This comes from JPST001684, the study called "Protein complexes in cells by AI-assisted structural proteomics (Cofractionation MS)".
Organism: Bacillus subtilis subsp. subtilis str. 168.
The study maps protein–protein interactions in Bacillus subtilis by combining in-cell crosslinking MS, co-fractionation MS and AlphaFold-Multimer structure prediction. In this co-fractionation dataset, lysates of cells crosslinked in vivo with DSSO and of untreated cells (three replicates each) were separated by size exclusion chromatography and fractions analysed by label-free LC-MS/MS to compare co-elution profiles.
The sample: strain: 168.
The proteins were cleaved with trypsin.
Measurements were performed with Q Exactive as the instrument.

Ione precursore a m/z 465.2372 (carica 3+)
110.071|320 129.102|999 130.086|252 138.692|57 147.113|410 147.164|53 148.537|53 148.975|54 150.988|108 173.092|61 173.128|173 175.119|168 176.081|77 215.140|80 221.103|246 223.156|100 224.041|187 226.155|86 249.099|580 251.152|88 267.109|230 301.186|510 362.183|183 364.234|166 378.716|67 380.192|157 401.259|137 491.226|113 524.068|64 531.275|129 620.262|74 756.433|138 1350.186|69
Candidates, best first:
- EHIEEPKTEPGK (firm)
Modified residues: none
Theoretical neutral mass: 1392.6885 Da
Precursor mass error: +0.9 ppm
Backbone bonds with an ion: 6 of 11
Protein match: (R,R)-butanediol dehydrogenase (bdhA, O34788)
Location: 15-26
Species: Bacillus subtilis
Precursor neutral mass: 1392.690 Da
Specificity: one end was not made by the enzyme
Order not shown by the fragments: E1-H2, P6-K7, T8-E9, P10-G11
Marked peaks: immonium H 110.07, y1-H2O 129.10, y1-NH3 130.09, y1 147.11, internal HI-CO 223.16, internal PK 226.16, b2-H2O 249.10, internal HI 251.15, b2 267.11, y3 301.19, b3-H2O 362.18, y7^2 378.72, b3 380.19, b4-H2O 491.23, y5 531.28, b5-H2O 620.26